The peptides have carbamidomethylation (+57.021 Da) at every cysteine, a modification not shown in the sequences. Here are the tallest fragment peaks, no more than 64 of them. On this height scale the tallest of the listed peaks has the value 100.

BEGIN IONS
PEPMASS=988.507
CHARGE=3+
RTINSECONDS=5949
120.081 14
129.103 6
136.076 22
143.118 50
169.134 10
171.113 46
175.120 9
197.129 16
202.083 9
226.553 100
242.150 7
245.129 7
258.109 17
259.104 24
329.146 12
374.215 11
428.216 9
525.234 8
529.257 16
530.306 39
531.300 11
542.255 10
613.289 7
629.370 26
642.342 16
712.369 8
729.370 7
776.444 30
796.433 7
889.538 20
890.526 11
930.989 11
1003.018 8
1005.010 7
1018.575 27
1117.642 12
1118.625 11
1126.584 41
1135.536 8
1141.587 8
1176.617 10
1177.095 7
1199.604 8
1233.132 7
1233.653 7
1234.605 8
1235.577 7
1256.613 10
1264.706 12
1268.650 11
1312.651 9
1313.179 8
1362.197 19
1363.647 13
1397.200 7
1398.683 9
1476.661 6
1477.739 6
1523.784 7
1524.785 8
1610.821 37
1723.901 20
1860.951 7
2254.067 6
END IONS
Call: AVAGEANVPFFHISGSDFVELFVGVGAAR
Est. probability: 99%
Mods: none
Protein: ATP-dependent zinc metalloprotease FtsH (ftsH, A0ABX5QPS6)
Protein's organism: Fervidobacterium changbaicum
Precursor neutral mass: 2962.499 Da
Stretches of unproven order: A1-V2, G4-E5, P9-F11, G15-D17, G24-V25, G26-A28
Matched peaks: a2 (143.118), b2 (171.113), y21 2+ (1126.584), y6 (530.306), y16 (1610.821), y8 (776.444), y10 (1018.575), y7 (629.370), y17 (1723.901), y9 (889.538), internal AGE (258.109), internal PFFHI (642.342), internal PFFH (529.257), internal VP (197.129), imm F (120.081), y11 (1117.642), y12 (1264.706), internal AGEA (329.146), y4 (374.215), y24 2+ (1268.650), y18 2+ (930.989), internal VP-CO (169.134), y1 (175.120), b5 (428.216), y15 isotope (1524.785), b8 (712.369), b3 (242.150), internal PFFHIS (729.370), y23 2+ (1233.132), b7 (613.289), y18 (1860.951), y15 (1523.784), y27 2+ (1397.200), internal PF (245.129)

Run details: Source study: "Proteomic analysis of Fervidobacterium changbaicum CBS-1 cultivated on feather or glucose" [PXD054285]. The sample was taken from Fervidobacterium changbaicum. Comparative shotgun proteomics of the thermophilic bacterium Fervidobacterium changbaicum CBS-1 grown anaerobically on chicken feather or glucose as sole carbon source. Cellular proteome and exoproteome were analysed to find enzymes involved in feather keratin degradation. Protein digestion was performed with trypsin. Acquisition was done on Orbitrap Exploris 480.